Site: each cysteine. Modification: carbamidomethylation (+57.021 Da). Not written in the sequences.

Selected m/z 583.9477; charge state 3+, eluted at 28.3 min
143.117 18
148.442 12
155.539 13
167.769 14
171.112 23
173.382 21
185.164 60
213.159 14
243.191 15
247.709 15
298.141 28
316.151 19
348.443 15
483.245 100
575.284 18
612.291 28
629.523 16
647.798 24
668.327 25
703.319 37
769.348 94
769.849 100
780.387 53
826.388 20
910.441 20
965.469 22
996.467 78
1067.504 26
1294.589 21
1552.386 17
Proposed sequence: VIDQADFN(+0.98)DEEKLGR 0.50
Labelled peaks:
185.164: a2
213.159: b2
612.291: y10^2+
647.798: y11^2+
703.319: b12^2+
769.348: y13^2+
769.849: y13^2+ isotope
1294.589: y11

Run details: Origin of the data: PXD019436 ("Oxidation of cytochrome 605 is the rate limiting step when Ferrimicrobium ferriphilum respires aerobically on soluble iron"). Biological source: Ferrimicrobium acidiphilum DSM 19497. Experimental condition: strain: DSM 19497; material: cells. The protease used was trypsin. For these measurements the instrument was Orbitrap Fusion and fragmentation was done by HCD.